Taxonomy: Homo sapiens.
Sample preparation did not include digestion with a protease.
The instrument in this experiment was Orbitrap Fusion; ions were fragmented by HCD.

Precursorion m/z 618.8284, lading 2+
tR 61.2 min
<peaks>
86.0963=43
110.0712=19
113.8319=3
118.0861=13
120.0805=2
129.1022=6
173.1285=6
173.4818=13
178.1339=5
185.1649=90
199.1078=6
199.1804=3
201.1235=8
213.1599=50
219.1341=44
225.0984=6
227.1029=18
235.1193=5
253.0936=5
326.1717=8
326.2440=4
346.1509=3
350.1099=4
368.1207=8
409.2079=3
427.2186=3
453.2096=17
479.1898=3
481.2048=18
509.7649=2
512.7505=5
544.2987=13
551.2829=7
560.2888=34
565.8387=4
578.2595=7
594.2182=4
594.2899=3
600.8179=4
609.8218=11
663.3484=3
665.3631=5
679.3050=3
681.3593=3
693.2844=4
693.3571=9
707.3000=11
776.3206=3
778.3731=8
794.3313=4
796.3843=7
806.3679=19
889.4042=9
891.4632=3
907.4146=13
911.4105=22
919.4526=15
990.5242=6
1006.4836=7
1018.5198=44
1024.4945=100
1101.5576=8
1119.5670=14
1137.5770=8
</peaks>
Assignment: VIIDDHPEVTV (confidence 99%)
Mods: none; Molecular formula: C55H89N13O19; Precursor error: +2.0 ppm; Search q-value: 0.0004; Protein: Protein PRRC2C (PRRC2C, Q9Y520); Protein's organism: Homo sapiens; Order not fixed by the main ion series: P7-E8
Peak assignments:
y9	1024.4945
a2	185.1649
b2	213.1599
b9	1018.5198
y2	219.1341
imm(L/I)	86.0963
b10++	560.2888
y8	911.4105
imm(H)	110.0712
internal-IDDH	481.2048
internal-PE	227.1029
b8	919.4526
b10	1119.5670
y5	544.2987
y1	118.0861
prec-H2O++	609.8218
b6	693.3571
internal-PEV	326.1717
b10-H2O	1101.5576
y7-H2O	778.3731
internal-DDH	368.1207
y10	1137.5770
y2-H2O	201.1235
b10-H2O++	551.2829
y9-H2O	1006.4836
y7	796.3843
internal-DH-CO	225.0984
internal-PE-CO	199.1078
a9	990.5242
a6	665.3631
internal-DH	253.0936
y9++	512.7505
internal-HP	235.1193
b3	326.2440
y6	681.3593
a8	891.4632
internal-PEVT	427.2186
y6-H2O	663.3484
internal-DHPE	479.1898
b9++	509.7649